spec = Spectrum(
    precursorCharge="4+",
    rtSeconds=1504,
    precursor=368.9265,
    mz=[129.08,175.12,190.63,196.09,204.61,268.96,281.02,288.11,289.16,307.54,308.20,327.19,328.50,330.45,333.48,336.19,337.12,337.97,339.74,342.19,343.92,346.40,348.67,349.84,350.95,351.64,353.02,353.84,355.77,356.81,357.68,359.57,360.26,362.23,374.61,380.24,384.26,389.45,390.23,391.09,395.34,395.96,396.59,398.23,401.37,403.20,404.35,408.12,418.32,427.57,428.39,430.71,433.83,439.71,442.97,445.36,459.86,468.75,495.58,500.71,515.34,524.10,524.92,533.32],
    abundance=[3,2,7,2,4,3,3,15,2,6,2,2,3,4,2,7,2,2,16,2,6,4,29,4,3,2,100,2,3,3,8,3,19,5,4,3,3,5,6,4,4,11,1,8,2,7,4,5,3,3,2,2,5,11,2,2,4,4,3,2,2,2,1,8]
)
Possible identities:
#1 [Formyl]-KNHEEEM[Oxidation]KDLR, 70%
#2 K[Formyl]NHEEEM[Oxidation]KDLR, 5%
#3 something unlisted, 25%
The peaks do not settle the modification site.
Measured neutral mass: 1471.677 Da
Explained peaks (best match):
175.12	y_1
288.11	y_2
339.74	y_5²⁺
357.68	b_8³⁺
398.23	b_6²⁺
403.20	y_3
408.12	b_3
439.71	y_10³⁺

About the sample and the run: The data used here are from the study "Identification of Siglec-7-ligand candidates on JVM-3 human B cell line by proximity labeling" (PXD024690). Biological source: Homo sapiens. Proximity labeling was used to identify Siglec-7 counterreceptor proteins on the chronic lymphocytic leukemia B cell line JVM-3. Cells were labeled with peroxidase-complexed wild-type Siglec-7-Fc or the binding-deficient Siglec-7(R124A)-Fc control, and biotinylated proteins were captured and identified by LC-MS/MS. Sample conditions: strain: JVM-3; material: cells; treatment: Siglec-7(R124A)-Fc binding-deficient control bait; extract: streptavidin pull-down of proximity-biotinylated proteins. Cleaved with trypsin. The spectra come from LTQ Orbitrap Elite, and fragmentation was by CID. Fragment tolerance: 0.5 m/z.